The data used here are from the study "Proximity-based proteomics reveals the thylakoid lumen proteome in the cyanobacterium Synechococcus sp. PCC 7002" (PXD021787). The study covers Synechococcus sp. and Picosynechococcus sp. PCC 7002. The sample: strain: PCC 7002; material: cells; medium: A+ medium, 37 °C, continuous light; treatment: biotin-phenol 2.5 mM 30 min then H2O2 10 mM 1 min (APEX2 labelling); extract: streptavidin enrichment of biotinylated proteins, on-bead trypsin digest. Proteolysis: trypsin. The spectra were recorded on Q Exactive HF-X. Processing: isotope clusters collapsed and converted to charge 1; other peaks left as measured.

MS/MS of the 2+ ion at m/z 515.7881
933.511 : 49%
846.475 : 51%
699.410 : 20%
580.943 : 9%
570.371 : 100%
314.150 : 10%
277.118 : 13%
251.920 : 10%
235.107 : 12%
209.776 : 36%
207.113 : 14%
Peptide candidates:
1. PSFEPAVKR 99%
Molecular formula: C47H75N13O13
Error: +0.9 ppm
Bond coverage: 4 of 8
Protein: Phycobiliprotein ApcE (apcE, O68973)
Precursor neutral mass: 1029.562 Da
Residues the ladder does not order: P5-R9
Peak labels:
m/z 570.371: y_5
m/z 846.475: y_7
m/z 933.511: y_8
m/z 699.410: y_6
m/z 207.113: int. SF-CO
m/z 277.118: int. FE
m/z 235.107: int. SF
m/z 314.150: b_3-H2O